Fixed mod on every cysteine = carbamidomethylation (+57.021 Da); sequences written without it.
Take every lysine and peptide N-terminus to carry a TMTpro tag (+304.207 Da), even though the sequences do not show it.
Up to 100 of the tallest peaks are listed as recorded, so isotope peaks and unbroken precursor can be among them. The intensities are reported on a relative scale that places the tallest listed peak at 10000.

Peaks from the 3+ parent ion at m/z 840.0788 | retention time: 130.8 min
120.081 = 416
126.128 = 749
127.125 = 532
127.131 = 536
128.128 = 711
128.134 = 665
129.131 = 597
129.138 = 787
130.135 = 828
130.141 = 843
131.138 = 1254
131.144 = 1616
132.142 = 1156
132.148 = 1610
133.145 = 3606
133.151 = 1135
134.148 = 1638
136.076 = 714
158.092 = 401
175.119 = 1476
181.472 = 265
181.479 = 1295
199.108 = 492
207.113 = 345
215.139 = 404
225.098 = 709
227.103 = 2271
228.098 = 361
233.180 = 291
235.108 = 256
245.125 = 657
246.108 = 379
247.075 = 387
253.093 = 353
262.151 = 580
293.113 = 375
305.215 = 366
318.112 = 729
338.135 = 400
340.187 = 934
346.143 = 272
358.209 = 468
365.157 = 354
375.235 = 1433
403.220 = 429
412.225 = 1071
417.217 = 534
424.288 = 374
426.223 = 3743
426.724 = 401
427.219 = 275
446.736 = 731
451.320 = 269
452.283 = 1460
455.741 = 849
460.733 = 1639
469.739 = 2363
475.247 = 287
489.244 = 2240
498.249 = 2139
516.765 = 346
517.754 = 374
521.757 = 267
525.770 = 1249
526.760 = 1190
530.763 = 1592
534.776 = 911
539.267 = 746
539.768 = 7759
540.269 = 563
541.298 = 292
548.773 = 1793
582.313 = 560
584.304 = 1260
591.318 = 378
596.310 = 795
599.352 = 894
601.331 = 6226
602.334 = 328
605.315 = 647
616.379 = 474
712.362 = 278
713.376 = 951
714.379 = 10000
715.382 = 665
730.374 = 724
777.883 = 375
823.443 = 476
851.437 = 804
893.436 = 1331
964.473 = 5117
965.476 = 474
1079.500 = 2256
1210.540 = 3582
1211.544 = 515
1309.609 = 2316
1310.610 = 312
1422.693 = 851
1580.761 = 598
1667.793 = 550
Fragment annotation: 120.081: imm(F) | 126.128: reporter | 127.125: reporter | 127.131: reporter | 128.128: reporter | 128.134: reporter | 129.131: reporter | 129.138: reporter | 130.135: reporter | 130.141: reporter | 131.138: reporter | 131.144: reporter | 132.142: reporter | 132.148: reporter | 133.145: reporter | 133.151: reporter | 134.148: reporter | 136.076: imm(Y) | 158.092: y(1)-NH3 | 175.119: y(1) | 199.108: int. EP-CO | 207.113: int. AY-CO | 215.139: int. TL | 225.098: int. HS | 227.103: int. EP | 228.098: int. SGT-H2O | 235.108: int. AY | 245.125: y(2)-NH3 | 246.108: int. SGT | 247.075: int. MD | 253.093: int. DH | 262.151: y(2) | 293.113: int. YE | 305.215: intact tag | 318.112: int. MDA | 340.187: int. PEI | 346.143: int. VMD | 358.209: y(3)-NH3 | 375.235: y(3) | 417.217: b(4)-H2O++ | 424.288: a(1) | 426.223: b(4)++ | 426.724: b(4)++ M+1 | 427.219: int. PEIS | 452.283: b(1) | 460.733: b(5)-H2O++ | 469.739: b(5)++ | 489.244: b(6)-H2O++ | 498.249: b(6)++ | 539.768: b(7)-H2O++ | 540.269: b(7)-H2O++ M+1 | 548.773: b(7)++ | 584.304: y(5)-NH3 | 596.310: b(8)-H2O++ | 599.352: b(2) | 601.331: y(5) | 602.334: y(5) M+1 | 605.315: b(8)++ | 712.362: y(6)-H2O | 714.379: b(3) | 715.382: b(3) M+1 | 730.374: y(6) | 777.883: b(11)++ | 823.443: a(4) | 851.437: b(4) | 893.436: y(7) | 964.473: y(8) | 965.476: y(8) M+1 | 1079.500: y(9) | 1210.540: y(10) | 1211.544: y(10) M+1 | 1309.609: y(11) | 1310.610: y(11) M+1 | 1422.693: y(12) | 1580.761: y(14) | 1667.793: y(15)
Sequence: FFDHSGTLVMDAYEPEISR 99%
Elemental formula: C107[13C]7H169N25[15N]2O35S; Calculated mass: 2517.2171 Da; Precursor error: -1.0 ppm; Share of listed intensity explained: 86%; Backbone bonds with an ion: 17 of 18; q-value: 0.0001

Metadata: The study's record names Homo sapiens and Mus musculus. Recorded for this sample: run type: fraction series; material: hippocampus; tmt channels: wild type and Crbn knockout mice (4 each); fraction: 7. The proteins underwent trypsin digestion. Tandem mass spectra were obtained on Orbitrap Eclipse by means of HCD fragmentation.